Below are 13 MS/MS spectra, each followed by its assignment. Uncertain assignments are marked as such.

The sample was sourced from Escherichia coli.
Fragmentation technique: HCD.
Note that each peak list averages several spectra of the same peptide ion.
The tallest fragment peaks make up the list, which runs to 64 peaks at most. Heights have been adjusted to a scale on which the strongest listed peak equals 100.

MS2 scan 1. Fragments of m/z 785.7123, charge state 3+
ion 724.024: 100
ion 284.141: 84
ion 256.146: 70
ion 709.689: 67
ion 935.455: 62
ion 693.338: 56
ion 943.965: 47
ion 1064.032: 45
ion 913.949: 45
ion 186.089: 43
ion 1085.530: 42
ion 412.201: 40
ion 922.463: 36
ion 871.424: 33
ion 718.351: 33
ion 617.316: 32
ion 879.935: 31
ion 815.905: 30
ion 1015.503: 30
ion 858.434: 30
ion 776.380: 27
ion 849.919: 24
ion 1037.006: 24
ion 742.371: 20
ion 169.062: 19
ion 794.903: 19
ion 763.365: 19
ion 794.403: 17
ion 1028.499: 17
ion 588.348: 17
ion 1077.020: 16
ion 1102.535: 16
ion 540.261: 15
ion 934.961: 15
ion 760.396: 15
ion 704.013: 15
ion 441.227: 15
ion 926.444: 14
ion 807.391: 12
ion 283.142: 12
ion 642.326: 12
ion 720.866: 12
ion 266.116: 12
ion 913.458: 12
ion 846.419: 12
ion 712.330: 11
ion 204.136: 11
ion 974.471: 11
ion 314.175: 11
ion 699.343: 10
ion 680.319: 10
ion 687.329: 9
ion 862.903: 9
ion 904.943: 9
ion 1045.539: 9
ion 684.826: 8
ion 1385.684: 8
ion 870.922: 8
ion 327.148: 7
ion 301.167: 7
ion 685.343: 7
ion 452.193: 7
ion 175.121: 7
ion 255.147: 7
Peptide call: ANPWQQFAETHNK[Carbamyl]GDRVEGK 99%
Modifications: carbamylation on K13; Taxon: Escherichia coli
Explained peaks:
| m/z | ion |
|---|---|
| 724.024 | y18+++ |
| 935.455 | y16-NH3++ |
| 943.965 | y16++ |
| 186.089 | b2 |
| 1085.530 | y18++ |
| 412.201 | int(PWQ) |
| 871.424 | y15-NH3++ |
| 879.935 | y15++ |
| 815.905 | y14++ |
| 1037.006 | y17++ |
| 742.371 | y13++ |
| 169.062 | b2-NH3 |
| 588.348 | y5 |
| 1077.020 | y18-NH3++ |
| 540.261 | int(PWQQ) |
| 934.961 | y16-H2O++ |
| 760.396 | y7 |
| 807.391 | y14-NH3++ |
| 283.142 | b3 |
| 642.326 | y11++ |
| 266.116 | b3-NH3 |
| 204.136 | y2 |
| 687.329 | int(PWQQF) |
| 1045.539 | y9 |
| 870.922 | y15-H2O++ |
| 452.193 | b4-NH3 |
| 255.147 | a3 |

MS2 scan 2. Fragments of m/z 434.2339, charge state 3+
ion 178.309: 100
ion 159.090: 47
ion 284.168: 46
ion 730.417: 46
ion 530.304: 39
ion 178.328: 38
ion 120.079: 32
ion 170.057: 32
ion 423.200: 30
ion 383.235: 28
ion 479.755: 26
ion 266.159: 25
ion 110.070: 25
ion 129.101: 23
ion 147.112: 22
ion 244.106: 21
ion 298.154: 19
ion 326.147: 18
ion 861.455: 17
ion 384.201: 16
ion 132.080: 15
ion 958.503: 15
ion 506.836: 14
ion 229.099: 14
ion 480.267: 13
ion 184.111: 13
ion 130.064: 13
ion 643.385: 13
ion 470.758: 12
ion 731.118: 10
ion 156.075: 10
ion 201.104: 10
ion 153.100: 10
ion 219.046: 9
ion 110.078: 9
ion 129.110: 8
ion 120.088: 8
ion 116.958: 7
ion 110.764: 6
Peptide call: WGVPMSLFVHK 99%
Modifications: none; Taxon: Escherichia coli
Explained peaks:
| m/z | ion |
|---|---|
| 159.090 | Imm-W |
| 284.168 | y2 |
| 730.417 | y6 |
| 530.304 | y4 |
| 120.079 | Imm-F |
| 383.235 | y3 |
| 479.755 | y8++ |
| 266.159 | y2-H2O |
| 110.070 | Imm-H |
| 129.101 | y1-H2O |
| 147.112 | y1 |
| 244.106 | b2 |
| 861.455 | y7 |
| 384.201 | int(FVH) |
| 958.503 | y8 |
| 229.099 | int(PM) |
| 643.385 | y5 |
| 470.758 | y8-H2O++ |
| 201.104 | int(PM-CO) |

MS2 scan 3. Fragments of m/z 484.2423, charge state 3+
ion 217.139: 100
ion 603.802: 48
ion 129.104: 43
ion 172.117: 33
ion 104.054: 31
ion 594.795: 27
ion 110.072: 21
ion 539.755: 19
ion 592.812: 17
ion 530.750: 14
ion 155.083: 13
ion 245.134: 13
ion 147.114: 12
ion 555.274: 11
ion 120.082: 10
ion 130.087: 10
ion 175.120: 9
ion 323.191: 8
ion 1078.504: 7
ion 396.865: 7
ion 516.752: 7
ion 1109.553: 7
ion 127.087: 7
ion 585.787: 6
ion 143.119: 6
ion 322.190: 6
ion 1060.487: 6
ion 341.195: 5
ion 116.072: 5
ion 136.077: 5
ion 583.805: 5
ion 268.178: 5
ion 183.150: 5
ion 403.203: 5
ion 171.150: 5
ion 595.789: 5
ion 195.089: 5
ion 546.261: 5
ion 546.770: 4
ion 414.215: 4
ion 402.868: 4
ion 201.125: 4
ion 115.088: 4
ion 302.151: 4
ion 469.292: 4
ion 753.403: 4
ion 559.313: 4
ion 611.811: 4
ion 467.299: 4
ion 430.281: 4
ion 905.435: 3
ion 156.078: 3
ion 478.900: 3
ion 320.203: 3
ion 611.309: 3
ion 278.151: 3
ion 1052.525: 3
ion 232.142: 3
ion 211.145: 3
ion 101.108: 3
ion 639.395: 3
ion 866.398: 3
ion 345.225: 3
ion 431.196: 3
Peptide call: MIPGFEDGIKGHK + a sodium ion in place of a proton (+21.982 Da) (site open) 99%
Taxon: Escherichia coli
Explained peaks:
| m/z | ion |
|---|---|
| 217.139 | a2 |
| 603.802 | y11++ |
| 129.104 | y1-H2O |
| 104.054 | Imm-M |
| 594.795 | y11-H2O++ |
| 110.072 | Imm-H |
| 155.083 | int(PG) |
| 245.134 | b2 |
| 147.114 | y1 |
| 555.274 | y10++ |
| 120.082 | Imm-F |
| 130.087 | y1-NH3 |
| 1109.553 | y10 |
| 127.087 | int(PG-CO) |
| 341.195 | y3 |
| 183.150 | int(IP-CO) |
| 403.203 | y11+++ M+1 |
| 195.089 | int(GH) |
| 546.770 | b10-H2O++ |
| 402.868 | y11+++ |
| 302.151 | int(PGF) |
| 469.292 | y4 |
| 320.203 | y6++ |
| 1052.525 | y9 |
| 211.145 | int(IP) |
| 101.108 | Imm-K |
| 639.395 | y6 |
| 431.196 | int(PGFE) |

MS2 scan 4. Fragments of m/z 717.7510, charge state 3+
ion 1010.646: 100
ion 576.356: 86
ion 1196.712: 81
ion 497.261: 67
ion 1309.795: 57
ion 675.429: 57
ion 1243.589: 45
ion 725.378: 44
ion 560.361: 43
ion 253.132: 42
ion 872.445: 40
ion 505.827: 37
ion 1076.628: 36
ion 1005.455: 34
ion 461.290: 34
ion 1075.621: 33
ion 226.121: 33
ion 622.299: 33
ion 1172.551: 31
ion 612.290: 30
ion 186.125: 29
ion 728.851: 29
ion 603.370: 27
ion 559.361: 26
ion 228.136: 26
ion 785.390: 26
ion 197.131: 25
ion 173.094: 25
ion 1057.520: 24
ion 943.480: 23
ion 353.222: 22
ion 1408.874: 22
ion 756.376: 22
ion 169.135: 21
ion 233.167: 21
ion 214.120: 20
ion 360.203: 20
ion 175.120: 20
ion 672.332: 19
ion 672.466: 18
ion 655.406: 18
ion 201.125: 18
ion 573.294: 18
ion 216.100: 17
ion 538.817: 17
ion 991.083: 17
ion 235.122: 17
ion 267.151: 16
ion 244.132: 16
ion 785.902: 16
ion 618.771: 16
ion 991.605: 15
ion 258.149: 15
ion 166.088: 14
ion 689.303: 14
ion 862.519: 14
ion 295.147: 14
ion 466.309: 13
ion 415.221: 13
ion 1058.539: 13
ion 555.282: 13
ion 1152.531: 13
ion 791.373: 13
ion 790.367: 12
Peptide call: VASGLDSLVLGEPQILGQVKK 90%
Modifications: none; Taxon: Escherichia coli
Explained peaks:
| m/z | ion |
|---|---|
| 1010.646 | y9 |
| 1196.712 | y11 |
| 1309.795 | y12 |
| 725.378 | b8-H2O |
| 505.827 | y9++ |
| 559.361 | y5 |
| 1408.874 | y13 |
| 655.406 | y12++ |
| 216.100 | int(ASG) |
| 991.083 | y19++ |
| 258.149 | b3 |
| 862.519 | y16++ |
| 415.221 | int(DSLV) |

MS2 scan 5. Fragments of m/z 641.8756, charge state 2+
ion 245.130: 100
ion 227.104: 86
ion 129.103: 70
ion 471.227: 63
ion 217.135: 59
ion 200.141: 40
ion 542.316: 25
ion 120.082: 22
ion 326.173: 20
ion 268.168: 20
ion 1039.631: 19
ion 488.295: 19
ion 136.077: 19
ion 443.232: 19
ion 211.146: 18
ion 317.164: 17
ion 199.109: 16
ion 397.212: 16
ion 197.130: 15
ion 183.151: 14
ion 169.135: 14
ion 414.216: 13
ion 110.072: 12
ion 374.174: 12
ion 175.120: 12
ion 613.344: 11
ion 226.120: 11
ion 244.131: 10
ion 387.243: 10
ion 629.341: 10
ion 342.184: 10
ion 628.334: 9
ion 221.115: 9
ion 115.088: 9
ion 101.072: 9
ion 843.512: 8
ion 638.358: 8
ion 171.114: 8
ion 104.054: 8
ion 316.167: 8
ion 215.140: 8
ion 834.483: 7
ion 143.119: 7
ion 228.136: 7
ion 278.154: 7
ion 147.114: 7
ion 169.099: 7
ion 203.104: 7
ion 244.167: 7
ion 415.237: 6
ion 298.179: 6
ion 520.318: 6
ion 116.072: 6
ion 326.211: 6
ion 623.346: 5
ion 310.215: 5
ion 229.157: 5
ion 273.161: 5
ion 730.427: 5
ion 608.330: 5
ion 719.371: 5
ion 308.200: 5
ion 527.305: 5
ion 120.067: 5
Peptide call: AK[Carboxy]PVLLEPIMK 99%
Modifications: carboxylation on K2; Taxon: Escherichia coli
Explained peaks:
| m/z | ion |
|---|---|
| 227.104 | b2-NH3 |
| 129.103 | y1-H2O |
| 471.227 | int(EPIM) |
| 268.168 | b5-H2O++ |
| 1039.631 | y9 |
| 488.295 | y4 |
| 226.120 | b2-H2O |
| 244.131 | b2 |
| 342.184 | int(PIM) |
| 843.512 | y7 |
| 104.054 | Imm-M |
| 278.154 | y2 |
| 147.114 | y1 |
| 520.318 | y9++ |
| 310.215 | int(PVL) |
| 730.427 | y6 |

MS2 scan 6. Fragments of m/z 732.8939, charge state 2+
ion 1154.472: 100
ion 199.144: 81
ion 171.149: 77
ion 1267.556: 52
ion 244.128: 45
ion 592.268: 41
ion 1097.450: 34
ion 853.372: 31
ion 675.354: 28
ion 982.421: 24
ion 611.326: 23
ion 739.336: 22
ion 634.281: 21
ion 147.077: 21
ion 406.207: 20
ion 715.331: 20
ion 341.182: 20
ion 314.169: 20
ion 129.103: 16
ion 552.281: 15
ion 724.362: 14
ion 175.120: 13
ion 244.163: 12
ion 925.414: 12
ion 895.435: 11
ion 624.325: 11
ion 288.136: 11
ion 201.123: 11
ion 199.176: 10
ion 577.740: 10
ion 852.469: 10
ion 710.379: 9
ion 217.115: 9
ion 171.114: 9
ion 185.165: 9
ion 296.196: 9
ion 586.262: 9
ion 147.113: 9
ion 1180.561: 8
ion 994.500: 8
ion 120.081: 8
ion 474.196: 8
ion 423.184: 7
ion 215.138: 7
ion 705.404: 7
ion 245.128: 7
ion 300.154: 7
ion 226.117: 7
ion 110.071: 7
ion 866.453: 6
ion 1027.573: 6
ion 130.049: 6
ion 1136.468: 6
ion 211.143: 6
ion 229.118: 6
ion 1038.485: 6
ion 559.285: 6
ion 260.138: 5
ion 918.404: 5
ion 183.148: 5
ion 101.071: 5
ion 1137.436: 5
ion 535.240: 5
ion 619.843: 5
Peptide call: LSILIADDHPTNR 90%
Modifications: none; Taxon: Escherichia coli
Explained peaks:
| m/z | ion |
|---|---|
| 739.336 | y6 |
| 724.362 | p-NH3++ |
| 175.120 | y1 |
| 925.414 | y8 |
| 624.325 | y5 |
| 201.123 | b2 |
| 296.196 | b3-H2O |
| 110.071 | Imm-H |
| 1038.485 | y9 |

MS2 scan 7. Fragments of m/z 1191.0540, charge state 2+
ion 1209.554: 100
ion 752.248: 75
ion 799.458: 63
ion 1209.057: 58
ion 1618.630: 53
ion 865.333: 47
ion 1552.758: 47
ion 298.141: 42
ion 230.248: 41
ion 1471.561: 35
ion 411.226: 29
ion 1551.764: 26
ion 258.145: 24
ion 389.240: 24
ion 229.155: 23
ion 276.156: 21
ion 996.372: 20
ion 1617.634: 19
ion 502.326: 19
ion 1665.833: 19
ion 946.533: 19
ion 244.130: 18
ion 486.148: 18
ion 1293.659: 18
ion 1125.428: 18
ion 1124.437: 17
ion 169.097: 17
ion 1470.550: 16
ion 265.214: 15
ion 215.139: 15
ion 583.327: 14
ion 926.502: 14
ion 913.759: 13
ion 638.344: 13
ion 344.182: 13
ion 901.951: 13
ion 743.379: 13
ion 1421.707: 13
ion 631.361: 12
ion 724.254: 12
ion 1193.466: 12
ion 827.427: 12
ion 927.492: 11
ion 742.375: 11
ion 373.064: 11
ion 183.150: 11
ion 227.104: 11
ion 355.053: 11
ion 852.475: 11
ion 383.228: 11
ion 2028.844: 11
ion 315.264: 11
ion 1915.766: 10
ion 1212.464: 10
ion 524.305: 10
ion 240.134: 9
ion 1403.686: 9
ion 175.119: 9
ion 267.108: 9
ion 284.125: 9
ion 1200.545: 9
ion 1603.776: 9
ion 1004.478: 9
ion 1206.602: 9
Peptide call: CSM[Oxidation]IEHIMQSMQFPAELIEK 80% / CSMIEHIM[Oxidation]QSMQFPAELIEK 5%
Taxon: Escherichia coli
Explained peaks (best match):
| m/z | ion |
|---|---|
| 799.458 | y7 |
| 1552.758 | y13 M+1 |
| 1551.764 | y13 |
| 258.145 | y2-H2O |
| 389.240 | y3 |
| 276.156 | y2 |
| 502.326 | y4 |
| 946.533 | y8 |
| 631.361 | y5 |
| 1403.686 | y12-NH3 |

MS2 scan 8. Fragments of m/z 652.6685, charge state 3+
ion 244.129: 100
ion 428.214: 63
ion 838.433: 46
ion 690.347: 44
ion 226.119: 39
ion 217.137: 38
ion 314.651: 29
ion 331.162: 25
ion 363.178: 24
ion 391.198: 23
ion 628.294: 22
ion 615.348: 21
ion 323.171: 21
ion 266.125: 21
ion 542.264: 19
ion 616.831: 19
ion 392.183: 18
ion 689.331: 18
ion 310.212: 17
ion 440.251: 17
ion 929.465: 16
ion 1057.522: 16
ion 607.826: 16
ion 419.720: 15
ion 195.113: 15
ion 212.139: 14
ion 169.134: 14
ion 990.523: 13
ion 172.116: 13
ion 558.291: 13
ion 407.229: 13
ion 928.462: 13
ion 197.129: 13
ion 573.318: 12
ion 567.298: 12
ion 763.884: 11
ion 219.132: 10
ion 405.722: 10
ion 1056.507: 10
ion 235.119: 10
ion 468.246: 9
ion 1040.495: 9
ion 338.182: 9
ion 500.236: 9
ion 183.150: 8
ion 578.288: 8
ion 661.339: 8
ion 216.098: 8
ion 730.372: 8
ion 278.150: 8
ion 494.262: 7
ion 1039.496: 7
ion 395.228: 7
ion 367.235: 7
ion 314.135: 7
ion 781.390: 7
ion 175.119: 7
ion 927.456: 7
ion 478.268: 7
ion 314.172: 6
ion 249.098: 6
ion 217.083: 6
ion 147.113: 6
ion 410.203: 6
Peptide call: WTRGRMIQFNTASPYK 90%
Modifications: none
Explained peaks:
| m/z | ion |
|---|---|
| 407.229 | y3 |
| 494.262 | y4 |
| 927.456 | y8 |
| 147.113 | y1 |

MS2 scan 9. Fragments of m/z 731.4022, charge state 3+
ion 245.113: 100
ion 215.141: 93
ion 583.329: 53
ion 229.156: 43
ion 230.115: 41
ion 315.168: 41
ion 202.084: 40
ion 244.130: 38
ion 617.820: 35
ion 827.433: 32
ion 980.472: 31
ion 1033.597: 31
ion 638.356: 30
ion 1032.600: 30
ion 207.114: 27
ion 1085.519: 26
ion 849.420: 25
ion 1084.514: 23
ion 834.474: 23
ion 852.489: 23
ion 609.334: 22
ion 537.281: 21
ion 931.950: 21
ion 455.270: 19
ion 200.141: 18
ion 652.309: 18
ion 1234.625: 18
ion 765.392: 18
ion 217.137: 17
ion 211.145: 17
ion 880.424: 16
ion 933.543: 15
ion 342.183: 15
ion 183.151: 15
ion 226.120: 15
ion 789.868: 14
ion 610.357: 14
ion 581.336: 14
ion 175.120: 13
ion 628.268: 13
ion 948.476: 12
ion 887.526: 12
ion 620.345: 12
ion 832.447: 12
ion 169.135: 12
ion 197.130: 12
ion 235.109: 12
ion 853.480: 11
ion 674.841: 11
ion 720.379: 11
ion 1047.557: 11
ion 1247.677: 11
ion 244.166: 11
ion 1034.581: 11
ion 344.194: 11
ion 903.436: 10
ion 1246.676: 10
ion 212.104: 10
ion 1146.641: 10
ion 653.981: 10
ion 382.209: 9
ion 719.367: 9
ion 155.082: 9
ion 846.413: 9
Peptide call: GVAEGYK[Propionamide]SLAISLILQDTSR 90%
Modifications: propionamide on K7; Taxon: Escherichia coli
Explained peaks:
| m/z | ion |
|---|---|
| 1033.597 | y9 M+1 |
| 1032.600 | y9 |
| 200.141 | a3 |
| 175.120 | y1 |
| 832.447 | y7 |
| 1047.557 | b10 |
| 1247.677 | b12 |
| 719.367 | y6 |
| 846.413 | b8-NH3 |

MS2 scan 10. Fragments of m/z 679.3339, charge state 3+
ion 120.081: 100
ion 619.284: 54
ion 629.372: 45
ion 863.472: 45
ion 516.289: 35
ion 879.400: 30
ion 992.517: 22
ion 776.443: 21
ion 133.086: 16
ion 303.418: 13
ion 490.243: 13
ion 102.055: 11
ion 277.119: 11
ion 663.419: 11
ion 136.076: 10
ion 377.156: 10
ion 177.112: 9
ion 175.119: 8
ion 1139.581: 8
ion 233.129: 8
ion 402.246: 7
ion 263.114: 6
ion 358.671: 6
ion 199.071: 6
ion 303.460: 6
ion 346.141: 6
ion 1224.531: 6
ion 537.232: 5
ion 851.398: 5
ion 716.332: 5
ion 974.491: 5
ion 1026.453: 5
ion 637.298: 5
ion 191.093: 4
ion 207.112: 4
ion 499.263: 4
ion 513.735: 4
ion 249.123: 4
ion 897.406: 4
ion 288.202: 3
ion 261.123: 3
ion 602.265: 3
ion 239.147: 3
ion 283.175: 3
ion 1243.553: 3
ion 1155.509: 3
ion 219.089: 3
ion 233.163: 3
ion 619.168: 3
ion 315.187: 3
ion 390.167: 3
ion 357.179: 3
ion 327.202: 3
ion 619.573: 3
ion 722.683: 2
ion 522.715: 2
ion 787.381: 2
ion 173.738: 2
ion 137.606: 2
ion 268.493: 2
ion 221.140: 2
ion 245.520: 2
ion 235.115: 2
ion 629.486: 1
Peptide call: THNLEPY[Acetyl]FESFINNLR 99%
Modifications: acetylation on Y7
Explained peaks:
| m/z | ion |
|---|---|
| 120.081 | Imm-F |
| 629.372 | y5 |
| 863.472 | y7 |
| 516.289 | y4 |
| 879.400 | b7-H2O |
| 992.517 | y8 |
| 776.443 | y6 |
| 102.055 | Imm-E |
| 277.119 | int(FE) |
| 136.076 | Imm-Y |
| 175.119 | y1 |
| 1139.581 | y9 |
| 402.246 | y3 |
| 499.263 | y4-NH3 |
| 513.735 | b8-H2O++ |
| 249.123 | int(FE-CO) |
| 897.406 | b7 |
| 288.202 | y2 |
| 1155.509 | b9-H2O |
| 315.187 | y5++ |
| 357.179 | int(NLE) |

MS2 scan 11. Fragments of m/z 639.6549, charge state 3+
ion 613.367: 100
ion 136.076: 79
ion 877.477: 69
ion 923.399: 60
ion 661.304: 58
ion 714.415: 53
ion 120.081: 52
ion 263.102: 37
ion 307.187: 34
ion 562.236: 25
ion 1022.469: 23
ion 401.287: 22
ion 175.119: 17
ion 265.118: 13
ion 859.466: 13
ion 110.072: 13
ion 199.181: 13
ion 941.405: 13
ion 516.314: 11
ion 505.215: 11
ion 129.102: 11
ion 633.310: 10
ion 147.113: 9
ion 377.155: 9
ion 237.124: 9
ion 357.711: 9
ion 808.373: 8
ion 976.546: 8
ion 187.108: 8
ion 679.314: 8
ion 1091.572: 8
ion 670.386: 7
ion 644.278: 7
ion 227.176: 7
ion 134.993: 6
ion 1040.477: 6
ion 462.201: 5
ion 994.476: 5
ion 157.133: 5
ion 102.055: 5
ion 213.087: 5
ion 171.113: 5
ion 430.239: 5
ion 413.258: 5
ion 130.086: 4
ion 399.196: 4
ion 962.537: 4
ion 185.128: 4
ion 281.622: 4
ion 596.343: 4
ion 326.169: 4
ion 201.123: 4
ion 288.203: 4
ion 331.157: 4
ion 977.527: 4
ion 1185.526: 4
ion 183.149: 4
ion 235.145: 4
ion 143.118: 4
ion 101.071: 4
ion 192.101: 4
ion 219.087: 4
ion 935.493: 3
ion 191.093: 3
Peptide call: TH[Acetyl]NQGVFDVYTPDILR 99%
Modifications: acetylation on H2; Taxon: Escherichia coli
Explained peaks:
| m/z | ion |
|---|---|
| 613.367 | y5 |
| 136.076 | Imm-Y |
| 877.477 | y7 |
| 923.399 | b8-H2O |
| 661.304 | b6-H2O |
| 714.415 | y6 |
| 120.081 | Imm-F |
| 263.102 | int(FD) |
| 307.187 | y5++ |
| 562.236 | b5-H2O |
| 1022.469 | b9-H2O |
| 401.287 | y3 |
| 175.119 | y1 |
| 265.118 | int(YT) |
| 859.466 | y7-H2O |
| 110.072 | Imm-H |
| 199.181 | int(IL-CO) |
| 941.405 | b8 |
| 516.314 | y4 |
| 505.215 | b4-H2O |
| 377.155 | b3-H2O |
| 237.124 | int(YT-CO) |
| 357.711 | y6++ |
| 808.373 | b7-H2O |
| 976.546 | y8 |
| 679.314 | b6 |
| 1091.572 | y9 |
| 227.176 | int(IL) |
| 1040.477 | b9 |
| 462.201 | b8-H2O++ |
| 213.087 | int(PD) |
| 430.239 | y7-H2O++ |
| 399.196 | int(NQGV) |
| 281.622 | b5-H2O++ |
| 596.343 | y5-NH3 |
| 326.169 | int(PDI) |
| 288.203 | y2 |
| 331.157 | b6-H2O++ |
| 1185.526 | b10-H2O |
| 101.071 | Imm-Q |

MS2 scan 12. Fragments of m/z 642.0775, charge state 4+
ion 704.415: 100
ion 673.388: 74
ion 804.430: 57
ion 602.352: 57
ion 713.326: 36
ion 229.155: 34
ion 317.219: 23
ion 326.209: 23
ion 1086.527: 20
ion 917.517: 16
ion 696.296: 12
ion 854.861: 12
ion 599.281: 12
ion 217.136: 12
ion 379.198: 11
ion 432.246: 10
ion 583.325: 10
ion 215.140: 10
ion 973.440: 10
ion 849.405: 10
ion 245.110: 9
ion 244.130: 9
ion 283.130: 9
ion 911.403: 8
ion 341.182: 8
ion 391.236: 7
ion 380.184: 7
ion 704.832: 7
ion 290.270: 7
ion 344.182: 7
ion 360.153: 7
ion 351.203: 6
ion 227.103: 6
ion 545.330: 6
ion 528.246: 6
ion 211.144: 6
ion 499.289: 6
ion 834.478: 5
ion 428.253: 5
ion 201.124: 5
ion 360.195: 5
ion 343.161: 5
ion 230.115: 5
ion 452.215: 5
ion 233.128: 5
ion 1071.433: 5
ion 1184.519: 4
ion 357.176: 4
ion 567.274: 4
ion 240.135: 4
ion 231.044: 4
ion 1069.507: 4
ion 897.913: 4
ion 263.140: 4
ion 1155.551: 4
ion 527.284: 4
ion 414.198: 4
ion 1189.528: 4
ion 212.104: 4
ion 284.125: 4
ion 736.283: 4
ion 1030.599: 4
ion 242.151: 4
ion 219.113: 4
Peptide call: FPDPAANPYLC[Carbamidomethyl]FAALLMAGLDGIK 99%
Modifications: carbamidomethylation on C11; Taxon: Escherichia coli
Explained peaks:
| m/z | ion |
|---|---|
| 673.388 | y7 |
| 804.430 | y8 |
| 602.352 | y6 |
| 713.326 | b7 |
| 317.219 | y3 |
| 1086.527 | b10 |
| 917.517 | y9 |
| 696.296 | b7-NH3 |
| 599.281 | b6 |
| 217.136 | a2 |
| 432.246 | y4 |
| 973.440 | b9 |
| 360.153 | b3 |
| 545.330 | y5 |
| 528.246 | b5 |
| 343.161 | int(GLDG) |
| 452.215 | int(PDPAA) |
| 357.176 | int(AGLD) |
| 240.135 | int(PAA) |
| 1069.507 | b10-NH3 |
| 212.104 | int(NP) |
| 284.125 | int(DPA) |
| 1030.599 | y10 |
| 242.151 | int(AGL) |
| 219.113 | int(FA) |

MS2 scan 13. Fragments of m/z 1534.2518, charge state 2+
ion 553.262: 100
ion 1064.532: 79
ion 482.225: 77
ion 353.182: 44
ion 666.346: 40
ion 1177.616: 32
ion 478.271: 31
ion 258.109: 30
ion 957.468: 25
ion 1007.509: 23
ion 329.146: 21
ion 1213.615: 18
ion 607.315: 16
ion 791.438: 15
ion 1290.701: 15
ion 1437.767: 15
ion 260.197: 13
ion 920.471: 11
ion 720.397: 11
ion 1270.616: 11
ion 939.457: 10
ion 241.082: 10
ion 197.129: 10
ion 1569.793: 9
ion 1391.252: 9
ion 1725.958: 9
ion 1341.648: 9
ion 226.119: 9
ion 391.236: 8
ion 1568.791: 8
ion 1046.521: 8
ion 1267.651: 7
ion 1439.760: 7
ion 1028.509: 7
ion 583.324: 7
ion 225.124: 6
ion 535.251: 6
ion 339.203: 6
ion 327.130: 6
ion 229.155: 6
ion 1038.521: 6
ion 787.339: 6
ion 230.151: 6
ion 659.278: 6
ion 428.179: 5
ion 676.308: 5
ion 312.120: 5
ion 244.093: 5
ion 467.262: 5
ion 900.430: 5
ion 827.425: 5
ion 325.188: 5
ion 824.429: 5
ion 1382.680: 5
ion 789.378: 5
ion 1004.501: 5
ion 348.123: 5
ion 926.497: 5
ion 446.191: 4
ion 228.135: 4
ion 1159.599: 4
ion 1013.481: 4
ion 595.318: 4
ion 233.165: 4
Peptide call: PQIQQTQDVTQDTM[Oxidation]FLLGSEALESMIK 99%
Modifications: oxidation on M14
Explained peaks:
| m/z | ion |
|---|---|
| 1064.532 | y10 |
| 1177.616 | y11 |
| 478.271 | y4 |
| 1007.509 | y9 |
| 607.315 | y5 |
| 791.438 | y7 |
| 1290.701 | y12 |
| 1437.767 | y13 |
| 260.197 | y2 |
| 920.471 | y8 |
| 720.397 | y6 |
| 939.457 | b8 |
| 226.119 | b2 |
| 391.236 | y3 |
| 1046.521 | y10-H2O |
| 339.203 | b3 |
| 1038.521 | b9 |
| 467.262 | b4 |
| 824.429 | b7 |
| 348.123 | int(ESM) |
| 446.191 | int(TQDT) |
| 1159.599 | y11-H2O |
| 595.318 | b5 |